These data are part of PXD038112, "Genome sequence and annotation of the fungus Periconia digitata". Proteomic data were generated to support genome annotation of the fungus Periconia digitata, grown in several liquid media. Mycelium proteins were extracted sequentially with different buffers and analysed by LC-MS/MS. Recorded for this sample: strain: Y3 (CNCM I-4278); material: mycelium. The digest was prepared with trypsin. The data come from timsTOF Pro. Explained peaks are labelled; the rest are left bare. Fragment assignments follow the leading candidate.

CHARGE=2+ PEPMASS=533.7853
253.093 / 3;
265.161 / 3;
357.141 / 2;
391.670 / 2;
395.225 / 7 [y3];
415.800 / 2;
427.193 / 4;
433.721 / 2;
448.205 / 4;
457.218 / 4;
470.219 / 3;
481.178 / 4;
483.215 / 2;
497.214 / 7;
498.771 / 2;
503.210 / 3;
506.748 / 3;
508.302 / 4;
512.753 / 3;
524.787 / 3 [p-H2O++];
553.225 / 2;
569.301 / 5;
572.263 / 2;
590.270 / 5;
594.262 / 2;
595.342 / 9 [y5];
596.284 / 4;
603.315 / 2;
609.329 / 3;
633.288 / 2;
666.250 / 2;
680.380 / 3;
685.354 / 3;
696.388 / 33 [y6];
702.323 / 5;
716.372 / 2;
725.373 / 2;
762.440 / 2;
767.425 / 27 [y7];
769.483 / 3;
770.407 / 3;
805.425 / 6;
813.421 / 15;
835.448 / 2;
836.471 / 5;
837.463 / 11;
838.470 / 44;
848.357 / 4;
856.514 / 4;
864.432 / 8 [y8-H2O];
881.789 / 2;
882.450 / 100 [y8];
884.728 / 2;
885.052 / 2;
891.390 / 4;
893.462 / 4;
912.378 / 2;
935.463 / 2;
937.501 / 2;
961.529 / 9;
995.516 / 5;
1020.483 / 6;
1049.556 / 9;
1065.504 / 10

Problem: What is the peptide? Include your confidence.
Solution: ALDATSITFK
Match probability: 99%

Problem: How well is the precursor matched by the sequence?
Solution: That is an error of -13.7 ppm, since the calculated m/z is 533.7926.

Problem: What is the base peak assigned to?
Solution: The ion y8 gives the peak at m/z 882.450; it corresponds to the last 8 residues (DATSITFK), charge 1+.

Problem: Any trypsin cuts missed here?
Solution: Zero missed sites.

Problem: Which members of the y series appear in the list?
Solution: y3, y5, y6, y7 and y8.